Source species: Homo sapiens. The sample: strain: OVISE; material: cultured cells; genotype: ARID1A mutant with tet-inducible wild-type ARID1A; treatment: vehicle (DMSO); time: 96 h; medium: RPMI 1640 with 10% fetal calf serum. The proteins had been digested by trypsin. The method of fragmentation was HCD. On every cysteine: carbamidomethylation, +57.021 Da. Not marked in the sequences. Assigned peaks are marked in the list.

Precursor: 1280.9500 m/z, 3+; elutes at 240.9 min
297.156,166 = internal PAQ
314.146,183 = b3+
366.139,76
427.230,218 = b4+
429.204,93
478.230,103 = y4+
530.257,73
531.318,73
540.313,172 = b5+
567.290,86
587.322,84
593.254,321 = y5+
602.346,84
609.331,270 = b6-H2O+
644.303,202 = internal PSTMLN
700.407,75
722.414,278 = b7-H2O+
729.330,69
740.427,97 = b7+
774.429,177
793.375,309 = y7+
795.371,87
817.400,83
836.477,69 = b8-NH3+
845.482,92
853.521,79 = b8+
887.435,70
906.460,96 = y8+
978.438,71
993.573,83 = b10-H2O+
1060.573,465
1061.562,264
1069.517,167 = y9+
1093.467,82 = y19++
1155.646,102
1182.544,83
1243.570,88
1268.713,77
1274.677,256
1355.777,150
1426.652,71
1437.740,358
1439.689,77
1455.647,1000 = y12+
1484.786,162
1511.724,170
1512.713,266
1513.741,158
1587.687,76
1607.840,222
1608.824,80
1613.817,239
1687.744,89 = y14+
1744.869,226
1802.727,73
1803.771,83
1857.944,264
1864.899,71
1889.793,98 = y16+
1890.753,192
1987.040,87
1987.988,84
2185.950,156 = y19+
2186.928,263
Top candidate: NAQLLSLISAPSTMLNPAQSDTMPCEYLSLDAMEK with an M+1 precursor - fairly high
Mods: only the fixed ones; Formula: C163H267N41O57S4; Protein: Nck-associated protein 1 (NCKAP1, Q9Y2A7); Protein's organism: Homo sapiens; Order not fixed by the main ion series: N1-Q3, S6-L7, S9-N16, P17-Q19, S20-D21, T22-M23, P24-E26, S29-L30, A32-K35